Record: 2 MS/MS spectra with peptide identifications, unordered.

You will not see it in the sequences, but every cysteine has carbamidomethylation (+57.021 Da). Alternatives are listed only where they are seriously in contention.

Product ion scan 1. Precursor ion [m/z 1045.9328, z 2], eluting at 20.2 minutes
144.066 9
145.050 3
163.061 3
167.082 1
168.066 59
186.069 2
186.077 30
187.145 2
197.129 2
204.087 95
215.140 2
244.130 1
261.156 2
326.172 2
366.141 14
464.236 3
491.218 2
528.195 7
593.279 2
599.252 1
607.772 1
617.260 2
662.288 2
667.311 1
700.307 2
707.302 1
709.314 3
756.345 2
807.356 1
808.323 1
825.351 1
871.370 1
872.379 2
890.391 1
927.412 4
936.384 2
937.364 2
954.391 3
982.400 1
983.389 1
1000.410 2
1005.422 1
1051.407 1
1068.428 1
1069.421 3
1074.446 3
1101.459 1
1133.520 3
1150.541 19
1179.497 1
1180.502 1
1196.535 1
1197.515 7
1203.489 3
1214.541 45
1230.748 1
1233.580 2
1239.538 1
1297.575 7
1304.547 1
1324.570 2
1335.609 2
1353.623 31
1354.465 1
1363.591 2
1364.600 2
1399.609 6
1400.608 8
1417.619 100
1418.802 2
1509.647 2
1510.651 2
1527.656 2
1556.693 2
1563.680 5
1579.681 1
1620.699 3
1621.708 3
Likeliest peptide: LTEM[Oxidation]GNYEN[Glycan:HexNAc2Hex2Fuc1]K (high)
Theoretical neutral mass: 2089.8508 Da
Error: +0.1 ppm
Explained intensity: 74%
Residues the ladder does not order: none
Marked peaks: 144.066 oxonium HexNAc fragment, 168.066 oxonium HexNAc-2H2O, 186.077 oxonium HexNAc-H2O, 187.145 a2, 197.129 b2-H2O, 204.087 oxonium HexNAc, 215.140 b2, 244.130 y2-NH3, 261.156 y2, 326.172 b3-H2O, 366.141 oxonium HexHexNAc, 491.218 b4, 528.195 oxonium Hex2HexNAc, 607.772 Y0++, 662.288 b6, 667.311 y5, 707.302 y6-NH3, 709.314 Y1++, 808.323 b7-NH3, 825.351 b7, 871.370 y7, 890.391 b8-CH4SO, 936.384 b8-H2O, 937.364 b8-NH3, 954.391 b8, 982.400 y8-H2O, 983.389 y8-NH3, 1000.410 y8, 1051.407 b9-NH3, 1068.428 b9, 1101.459 y9, 1214.541 Y0, 1417.619 Y1, 1563.680 Y1+Fuc, 1620.699 Y2, 1621.708 Y2 13C

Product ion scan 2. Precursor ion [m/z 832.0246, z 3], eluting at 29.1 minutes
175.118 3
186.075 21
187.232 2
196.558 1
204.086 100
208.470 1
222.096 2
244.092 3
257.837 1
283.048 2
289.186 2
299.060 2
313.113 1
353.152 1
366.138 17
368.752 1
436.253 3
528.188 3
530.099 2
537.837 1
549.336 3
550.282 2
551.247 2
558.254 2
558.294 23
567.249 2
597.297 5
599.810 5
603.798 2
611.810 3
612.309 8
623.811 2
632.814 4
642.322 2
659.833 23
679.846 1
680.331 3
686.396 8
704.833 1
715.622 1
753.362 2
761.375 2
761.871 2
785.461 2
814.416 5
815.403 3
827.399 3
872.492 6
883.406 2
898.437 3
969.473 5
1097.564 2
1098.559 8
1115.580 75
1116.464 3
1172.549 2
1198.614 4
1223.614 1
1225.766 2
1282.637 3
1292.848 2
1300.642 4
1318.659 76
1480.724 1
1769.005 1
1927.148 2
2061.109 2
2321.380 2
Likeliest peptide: N[Glycan:HexNAc2Hex6]ESVHLFAAK (high)
Theoretical neutral mass: 2493.0528 Da
Error: -0.3 ppm
Explained intensity: 77%
Residues the ladder does not order: N1-E2
Marked peaks: 186.075 oxonium HexNAc-H2O, 204.086 oxonium HexNAc, 244.092 b2, 289.186 y3, 313.113 b3-H2O, 366.138 oxonium HexHexNAc, 436.253 y4, 528.188 oxonium Hex2HexNAc, 549.336 y5, 558.294 Y0++, 567.249 b5, 659.833 Y1++, 680.331 b6, 686.396 y6, 761.375 Y2++, 761.871 Y2++ 13C, 785.461 y7, 827.399 b7, 872.492 y8, 898.437 b8, 969.473 b9, 1115.580 Y0, 1318.659 Y1

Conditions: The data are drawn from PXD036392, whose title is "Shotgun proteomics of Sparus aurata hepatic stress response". The sample was obtained from Sparus aurata. Proteins were cut into peptides with trypsin. Instrument = Q Exactive.